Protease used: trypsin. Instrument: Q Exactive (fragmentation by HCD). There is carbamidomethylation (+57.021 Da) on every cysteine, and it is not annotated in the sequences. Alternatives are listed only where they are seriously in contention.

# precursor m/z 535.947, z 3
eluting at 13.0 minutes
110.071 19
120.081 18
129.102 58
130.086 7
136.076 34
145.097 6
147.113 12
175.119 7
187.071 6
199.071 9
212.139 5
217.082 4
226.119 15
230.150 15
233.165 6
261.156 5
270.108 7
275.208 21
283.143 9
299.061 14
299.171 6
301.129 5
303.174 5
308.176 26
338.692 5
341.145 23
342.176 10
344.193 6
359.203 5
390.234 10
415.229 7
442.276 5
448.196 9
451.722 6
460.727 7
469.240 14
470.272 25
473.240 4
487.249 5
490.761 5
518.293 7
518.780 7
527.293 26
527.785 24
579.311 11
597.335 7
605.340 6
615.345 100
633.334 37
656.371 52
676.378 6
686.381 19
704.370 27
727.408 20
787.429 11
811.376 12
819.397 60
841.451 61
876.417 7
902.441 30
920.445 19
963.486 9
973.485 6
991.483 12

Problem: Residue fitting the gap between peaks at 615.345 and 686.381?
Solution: The step is 71.036; alanine (A) has residue mass 71.037 and matches it.

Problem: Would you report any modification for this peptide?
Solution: Modifications to report: none.

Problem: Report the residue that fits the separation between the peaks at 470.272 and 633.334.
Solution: The step is 163.062; tyrosine (Y) has residue mass 163.063 and matches it.

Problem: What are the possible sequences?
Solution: ERALYADTAPQDKK 0.99

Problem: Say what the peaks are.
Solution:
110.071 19 [?]
120.081 18 [?]
129.102 58 [y1-H2O]
130.086 7 [y1-NH3]
136.076 34 [imm. Y]
145.097 6 [?]
147.113 12 [y1]
175.119 7 [?]
187.071 6 [int AD]
199.071 9 [int DT-H2O]
212.139 5 [?]
217.082 4 [int DT]
226.119 15 [int PQ]
230.150 15 [?]
233.165 6 [?]
261.156 5 [?]
270.108 7 [?]
275.208 21 [y2]
283.143 9 [?]
299.061 14 [?]
299.171 6 [y5-H2O++]
301.129 5 [?]
303.174 5 [?]
308.176 26 [y5++]
338.692 5 [?]
341.145 23 [int PQD]
342.176 10 [?]
344.193 6 [?]
359.203 5 [?]
390.234 10 [y3]
415.229 7 [?]
442.276 5 [a4]
448.196 9 [?]
451.722 6 [b8-H2O++]
460.727 7 [b8++]
469.240 14 [int PQDK]
470.272 25 [b4]
473.240 4 [?]
487.249 5 [y9++]
490.761 5 [?]
518.293 7 [y4]
518.780 7 [?]
527.293 26 [?]
527.785 24 [?]
579.311 11 [?]
597.335 7 [y5-H2O]
605.340 6 [a5]
615.345 100 [y5]
633.334 37 [b5]
656.371 52 [?]
676.378 6 [a6]
686.381 19 [y6]
704.370 27 [b6]
727.408 20 [?]
787.429 11 [y7]
811.376 12 [?]
819.397 60 [b7]
841.451 61 [?]
876.417 7 [?]
902.441 30 [?]
920.445 19 [b8]
963.486 9 [a9]
973.485 6 [y9]
991.483 12 [b9]

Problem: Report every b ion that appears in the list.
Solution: b4, b5, b6, b7, b8 and b9.

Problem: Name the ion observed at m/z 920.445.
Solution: What appears at m/z 920.445 is b8, namely the first 8 residues (ERALYADT), charge 1+.

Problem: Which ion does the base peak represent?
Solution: Peak m/z 615.345 -> y5: the last 5 residues (PQDKK), charge 1+.

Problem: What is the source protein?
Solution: Isoform 2 of Sarcalumenin (SRL, Q86TD4-1), residues 52 to 65.